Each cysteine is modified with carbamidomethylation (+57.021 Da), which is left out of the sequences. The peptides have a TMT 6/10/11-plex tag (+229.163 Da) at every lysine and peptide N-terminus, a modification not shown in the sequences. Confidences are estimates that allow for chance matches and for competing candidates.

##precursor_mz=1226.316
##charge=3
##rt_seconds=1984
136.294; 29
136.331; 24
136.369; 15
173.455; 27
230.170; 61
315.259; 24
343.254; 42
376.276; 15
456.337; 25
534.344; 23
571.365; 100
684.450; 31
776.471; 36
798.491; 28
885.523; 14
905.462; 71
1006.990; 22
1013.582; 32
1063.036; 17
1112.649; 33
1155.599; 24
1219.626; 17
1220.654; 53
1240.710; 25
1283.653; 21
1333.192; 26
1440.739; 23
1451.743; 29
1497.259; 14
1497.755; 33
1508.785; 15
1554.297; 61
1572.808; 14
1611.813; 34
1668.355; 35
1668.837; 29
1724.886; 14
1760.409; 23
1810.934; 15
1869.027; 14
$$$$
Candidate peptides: {"ILDINSQVQQALLSDTSNPAYREDIEASK": 0.99}
Modified residues: only the fixed ones
Share of listed intensity explained: 57%
Cleavages seen: 14 of 28
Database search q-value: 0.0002
Source protein: Sperm equatorial segment protein 1 (SPESP1, Q6UW49)
Neutral mass: 3675.926 Da
Residues the ladder does not order: Q10-L12, L13-D15, T16-D24, I25-E26, A27-S28
Annotation: y1 = 376.276; y3 = 534.344; y5 = 776.471; y14^2 = 905.462; y17^2 = 1063.036; y25^2 = 1497.259; b1 = 343.254; b2 = 456.337; b3 = 571.365; b4 = 684.450; b5 = 798.491; b6 = 885.523; b7 = 1013.582; b8 = 1112.649; b9 = 1240.710; a1 = 315.259; precursor-17^3 = 1220.654; whole tag = 230.170; y25^2 13C = 1497.755

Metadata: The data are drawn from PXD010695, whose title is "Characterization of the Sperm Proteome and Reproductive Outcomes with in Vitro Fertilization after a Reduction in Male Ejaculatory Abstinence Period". The sample comes from Homo sapiens. Conditions of this sample: material: sperm from semen; clinical group: normal. Proteins were digested with trypsin. These are HCD spectra acquired on Orbitrap Fusion.